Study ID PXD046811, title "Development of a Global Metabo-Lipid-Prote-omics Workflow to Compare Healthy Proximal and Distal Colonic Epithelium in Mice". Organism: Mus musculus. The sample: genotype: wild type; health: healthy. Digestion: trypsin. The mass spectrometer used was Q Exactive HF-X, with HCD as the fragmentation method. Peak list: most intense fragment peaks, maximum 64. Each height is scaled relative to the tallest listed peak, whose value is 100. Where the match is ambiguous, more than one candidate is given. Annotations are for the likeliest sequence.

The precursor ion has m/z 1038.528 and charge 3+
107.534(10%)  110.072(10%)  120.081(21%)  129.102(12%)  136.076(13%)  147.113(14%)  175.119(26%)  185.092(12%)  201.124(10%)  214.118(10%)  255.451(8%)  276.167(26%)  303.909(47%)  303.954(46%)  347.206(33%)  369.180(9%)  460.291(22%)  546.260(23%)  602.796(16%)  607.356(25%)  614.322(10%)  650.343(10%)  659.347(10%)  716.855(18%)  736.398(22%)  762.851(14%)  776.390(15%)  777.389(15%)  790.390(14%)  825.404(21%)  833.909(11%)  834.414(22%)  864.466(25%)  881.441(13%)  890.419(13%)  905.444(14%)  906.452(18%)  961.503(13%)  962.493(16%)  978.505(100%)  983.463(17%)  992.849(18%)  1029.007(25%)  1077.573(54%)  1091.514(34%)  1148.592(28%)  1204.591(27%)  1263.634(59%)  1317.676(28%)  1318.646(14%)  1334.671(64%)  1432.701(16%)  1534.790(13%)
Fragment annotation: 175.119 y1 +R, 276.167 y2 +T, 347.206 y3 +A, 460.291 y4 +L, 607.356 y5 +F, 736.398 y6 +E, 864.466 y7 +Q, 978.505 y8 +N, 1077.573 y9 +V, 1148.592 y10 +A, 1263.634 y11 +D, 1334.671 y12 +A, 1534.790 y14 +SL, 614.322 b6, 777.389 b7 +Y, 834.414 b8 +G, 905.444 b9 +A, 1091.514 b11 +GE, 546.260 b11++, 1204.591 b12 +L, 602.796 b12++, 1317.676 b13 +L, 659.347 b13++, 1432.701 b14 +D, 716.855 b14++, 790.390 b15++ +F, 833.909 b16++ +S, 983.463 b19++ +LAD, 890.419 y16-NH3++, 185.092 b2-H2O, 650.343 b13-H2O++, 825.404 b16-NH3++, 881.441 b17-H2O++, 1318.646 b25-H2O++, 201.124 internal-SL, 214.118 internal-VN, 120.081 imm(F), 136.076 imm(Y)
Interpretation: TTRAPSYGAGELLDFSLADAVNQEFLATR
Probability: 0.99
Formula: C137H213N37O46
Protein: Desmin (Des, P31001)
Location: 76-104
Protein's organism: Mus musculus
Observed mass: 3112.562 Da
Specificity: one end was not made by the enzyme